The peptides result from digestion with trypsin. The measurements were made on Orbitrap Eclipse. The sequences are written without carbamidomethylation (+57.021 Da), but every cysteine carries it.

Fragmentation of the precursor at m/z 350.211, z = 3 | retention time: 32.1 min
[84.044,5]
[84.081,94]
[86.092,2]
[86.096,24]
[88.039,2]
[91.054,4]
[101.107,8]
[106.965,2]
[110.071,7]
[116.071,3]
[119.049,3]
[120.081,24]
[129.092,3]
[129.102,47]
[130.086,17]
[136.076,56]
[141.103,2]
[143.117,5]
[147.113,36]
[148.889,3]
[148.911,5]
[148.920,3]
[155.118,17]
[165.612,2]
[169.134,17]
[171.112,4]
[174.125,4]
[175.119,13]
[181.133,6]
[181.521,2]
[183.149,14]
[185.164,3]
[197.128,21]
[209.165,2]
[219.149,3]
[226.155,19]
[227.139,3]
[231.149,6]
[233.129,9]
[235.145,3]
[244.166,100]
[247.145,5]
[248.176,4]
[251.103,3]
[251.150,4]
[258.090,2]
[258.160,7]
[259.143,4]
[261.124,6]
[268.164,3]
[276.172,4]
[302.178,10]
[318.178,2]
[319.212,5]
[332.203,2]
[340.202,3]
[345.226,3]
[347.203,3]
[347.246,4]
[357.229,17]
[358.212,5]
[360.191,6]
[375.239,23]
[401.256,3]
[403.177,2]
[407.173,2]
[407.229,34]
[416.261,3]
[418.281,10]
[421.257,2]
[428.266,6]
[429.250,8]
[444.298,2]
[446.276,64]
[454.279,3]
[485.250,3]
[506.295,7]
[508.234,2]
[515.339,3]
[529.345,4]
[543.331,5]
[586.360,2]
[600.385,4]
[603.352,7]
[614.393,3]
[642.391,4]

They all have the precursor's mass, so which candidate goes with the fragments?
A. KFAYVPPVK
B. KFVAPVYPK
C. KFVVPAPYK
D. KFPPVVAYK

KFVAPVYPK (B). b and y ions matched: 3 for A, 11 for B, 5 for C and 2 for D.

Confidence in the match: near certain, 99%
Fragment ions: 84.08 = immonium K-NH3; 101.11 = a1; 120.08 = immonium F; 129.10 = y1-H2O; 130.09 = y1-NH3; 136.08 = immonium Y; 143.12 = int(VA-CO); 147.11 = y1; 169.13 = int(PV-CO); 171.11 = int(VA); 197.13 = int(PV); 219.15 = int(FV-CO); 226.16 = y2-H2O; 227.14 = y2-NH3; 233.13 = int(YP-CO); 244.17 = y2; 247.15 = int(FV); 248.18 = a2; 258.16 = b2-H2O; 259.14 = b2-NH3; 261.12 = int(YP); 268.16 = int(VAP); 276.17 = b2; 302.18 = y5(2+); 347.25 = a3; 357.23 = b3-H2O; 358.21 = b3-NH3; 360.19 = int(PVY); 375.24 = b3; 407.23 = y3; 418.28 = a4; 428.27 = b4-H2O; 429.25 = b4-NH3; 446.28 = b4; 506.30 = y4; 543.33 = b5; 603.35 = y5; 642.39 = b6